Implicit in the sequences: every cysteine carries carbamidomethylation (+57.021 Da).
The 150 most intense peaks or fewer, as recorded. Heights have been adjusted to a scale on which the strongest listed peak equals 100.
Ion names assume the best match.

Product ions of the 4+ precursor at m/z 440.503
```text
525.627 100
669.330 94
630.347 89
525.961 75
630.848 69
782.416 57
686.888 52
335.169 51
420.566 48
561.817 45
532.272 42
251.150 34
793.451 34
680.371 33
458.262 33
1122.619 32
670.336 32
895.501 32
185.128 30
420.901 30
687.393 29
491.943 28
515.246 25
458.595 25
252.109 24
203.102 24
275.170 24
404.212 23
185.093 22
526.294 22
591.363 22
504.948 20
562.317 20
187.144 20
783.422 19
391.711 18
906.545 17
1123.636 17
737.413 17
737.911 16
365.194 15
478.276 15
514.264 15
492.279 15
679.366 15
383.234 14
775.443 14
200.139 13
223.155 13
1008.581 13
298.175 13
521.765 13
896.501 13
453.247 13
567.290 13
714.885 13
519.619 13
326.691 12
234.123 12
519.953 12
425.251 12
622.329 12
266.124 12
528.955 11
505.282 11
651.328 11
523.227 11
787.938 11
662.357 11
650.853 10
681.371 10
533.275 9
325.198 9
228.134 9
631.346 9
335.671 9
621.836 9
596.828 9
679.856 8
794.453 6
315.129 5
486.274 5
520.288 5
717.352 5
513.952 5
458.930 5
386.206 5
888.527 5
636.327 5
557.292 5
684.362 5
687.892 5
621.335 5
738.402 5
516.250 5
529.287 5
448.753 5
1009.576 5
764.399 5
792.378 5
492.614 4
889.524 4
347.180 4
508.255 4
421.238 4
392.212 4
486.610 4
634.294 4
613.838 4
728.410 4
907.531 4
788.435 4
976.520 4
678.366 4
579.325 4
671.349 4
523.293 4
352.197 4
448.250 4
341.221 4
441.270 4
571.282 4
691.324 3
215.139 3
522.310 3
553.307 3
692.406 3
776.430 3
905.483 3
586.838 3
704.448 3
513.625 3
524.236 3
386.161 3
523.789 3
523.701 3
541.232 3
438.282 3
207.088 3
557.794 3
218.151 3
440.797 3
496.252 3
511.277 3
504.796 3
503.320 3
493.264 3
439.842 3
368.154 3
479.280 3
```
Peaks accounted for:
218.151	y_2 +AK
275.170	y_3 +G
404.212	y_4 +E
532.272	y_5 +Q
669.330	y_6 +H
335.169	y_6++
782.416	y_7 +L
391.711	y_7++
895.501	y_8 +L
448.250	y_8++
1008.581	y_9 +L
504.796	y_9++
1122.619	y_10 +N
561.817	y_10++
630.347	y_11++ +H
420.566	y_11+++
686.888	y_12++ +L
458.262	y_12+++
737.413	y_13++ +T
491.943	y_13+++
787.938	y_14++ +T
525.627	y_14+++
185.128	b_2 +AI
200.139	y_2-H2O
386.206	y_4-H2O
514.264	y_5-H2O
515.246	y_5-NH3
764.399	y_7-H2O
553.307	y_10-NH3++
621.335	y_11-H2O++
621.836	y_11-NH3++
728.410	y_13-H2O++
185.093	internal-TT-H2O
187.144	internal-IT-CO
203.102	internal-TT
215.139	internal-IT
223.155	internal-LH-CO
228.134	internal-NL
251.150	internal-LH
252.109	internal-HN
266.124	internal-HQ
315.129	internal-QEG
341.221	internal-NLL
352.197	internal-TLH
365.194	internal-LHN
453.247	internal-TTLH
478.276	internal-LHNL
508.255	internal-LHQE
335.671	y_6++ 13C
392.212	y_7++ 13C
420.901	y_11+++ 13C
421.238	y_11+++ 13C2
458.595	y_12+++ 13C
458.930	y_12+++ 13C2
479.280	internal-LHNL 13C
492.279	y_13+++ 13C
492.614	y_13+++ 13C2
516.250	y_5-NH3 13C
525.961	y_14+++ 13C
526.294	y_14+++ 13C2
533.275	y_5 13C
562.317	y_10++ 13C
630.848	y_11++ 13C
631.346	y_11++ 13C2
670.336	y_6 13C
687.393	y_12++ 13C
687.892	y_12++ 13C2
737.911	y_13++ 13C
783.422	y_7 13C
788.435	y_14++ 13C
896.501	y_8 13C
Proposed peptide: AITTLHNLLLHQEGAK
Estimated probability: 99%
Modified residues: none
Formula: C78H131N23O23
Calculated mass: 1757.9788 Da
Matched intensity: 72%
From protein: Catenin beta-1 (CTNNB1, P35222)
Taxon: Homo sapiens
Observed mass: 1757.983 Da

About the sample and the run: This sample is of Homo sapiens origin. Conditions of this sample: run type: fraction series; material: cell lysate tryptic digest; method: 2D SCX-RP UHPLC-MS/MS, long gradients; fraction: SCX 500 mM salt step. Fragmentation type: HCD.